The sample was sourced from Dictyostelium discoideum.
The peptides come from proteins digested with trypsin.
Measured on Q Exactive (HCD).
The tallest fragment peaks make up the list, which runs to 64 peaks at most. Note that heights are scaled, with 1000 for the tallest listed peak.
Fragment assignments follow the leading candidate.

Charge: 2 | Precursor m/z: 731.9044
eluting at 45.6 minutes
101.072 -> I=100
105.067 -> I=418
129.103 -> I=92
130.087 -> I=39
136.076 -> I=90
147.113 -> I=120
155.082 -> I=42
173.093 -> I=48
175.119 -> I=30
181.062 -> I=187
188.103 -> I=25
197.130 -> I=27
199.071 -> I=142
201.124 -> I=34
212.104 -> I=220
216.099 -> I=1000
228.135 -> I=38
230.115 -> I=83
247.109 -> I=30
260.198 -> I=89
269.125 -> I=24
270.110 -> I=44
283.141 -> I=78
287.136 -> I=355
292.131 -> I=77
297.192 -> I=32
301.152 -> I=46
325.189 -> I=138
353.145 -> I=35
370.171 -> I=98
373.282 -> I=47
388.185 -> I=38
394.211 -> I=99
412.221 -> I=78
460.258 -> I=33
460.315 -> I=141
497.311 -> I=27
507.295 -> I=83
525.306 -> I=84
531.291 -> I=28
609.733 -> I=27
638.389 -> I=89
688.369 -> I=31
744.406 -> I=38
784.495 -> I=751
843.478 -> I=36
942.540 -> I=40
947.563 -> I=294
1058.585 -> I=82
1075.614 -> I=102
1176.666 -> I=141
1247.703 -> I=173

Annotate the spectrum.
147.113 = y1, 260.198 = y2, 373.282 = y3, 460.315 = y4, 784.495 = y7, 947.563 = y8, 1075.614 = y9, 1176.666 = y10, 1247.703 = y11, 216.099 = b2, 287.136 = b3, 388.185 = b4, 129.103 = y1-H2O, 130.087 = y1-NH3, 1058.585 = y9-NH3, 199.071 = b2-NH3, 269.125 = b3-H2O, 270.110 = b3-NH3, 370.171 = b4-H2O, 188.103 = a2, 155.082 = int. AT-H2O, 173.093 = int. AT, 201.124 = int. IS, 212.104 = int. PN, 228.135 = int. NI, 230.115 = int. TQ, 283.141 = int. QAT-H2O, 292.131 = int. QY, 301.152 = int. QAT, 325.189 = int. PNI, 412.221 = int. PNIS, 525.306 = int. PNISL, 638.389 = int. PNISLI, 101.072 = imm. Q, 136.076 = imm. Y

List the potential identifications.
SQATQYPNISLIK [0.99]

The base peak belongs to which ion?
At m/z 216.099 the ion is b2, which denotes the first 2 residues (SQ), charge 1+.

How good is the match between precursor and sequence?
With a calculated m/z of 731.8986, the error comes to +7.9 ppm.